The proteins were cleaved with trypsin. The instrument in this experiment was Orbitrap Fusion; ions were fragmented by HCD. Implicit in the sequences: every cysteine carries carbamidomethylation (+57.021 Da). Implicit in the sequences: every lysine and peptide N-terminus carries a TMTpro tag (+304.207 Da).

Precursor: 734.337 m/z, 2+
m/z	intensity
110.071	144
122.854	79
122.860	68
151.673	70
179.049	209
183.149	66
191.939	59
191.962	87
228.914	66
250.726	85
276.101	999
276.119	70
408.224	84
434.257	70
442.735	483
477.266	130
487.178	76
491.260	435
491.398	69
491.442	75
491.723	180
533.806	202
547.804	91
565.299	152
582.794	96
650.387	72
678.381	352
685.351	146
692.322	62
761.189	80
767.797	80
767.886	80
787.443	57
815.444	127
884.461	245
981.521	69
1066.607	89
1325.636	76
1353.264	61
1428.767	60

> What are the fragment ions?
* 179.049 = y1
* 276.101 = y2
* 434.257 = b1
* 565.299 = b2
* 678.381 = b3
* 815.444 = b4
* 408.224 = b4++
* 491.723 = b5++
* 692.322 = y6-H3PO4
* 884.461 = b5-H3PO4
* 442.735 = b5-H3PO4++
* 981.521 = b6-H3PO4
* 491.260 = b6-H3PO4++
* 547.804 = b7-H3PO4++
* 650.387 = a3
* 787.443 = a4
* 685.351 = precursor-H3PO4++
* 110.071 = Imm-H

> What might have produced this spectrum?
- EMLHS(ph)PLPC	almost certain

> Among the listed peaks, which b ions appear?
b1, b2, b3, b4 and b5.

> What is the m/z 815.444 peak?
The peak at m/z 815.444 belongs to b4, i.e. the first 4 residues (EMLH), charge 1+.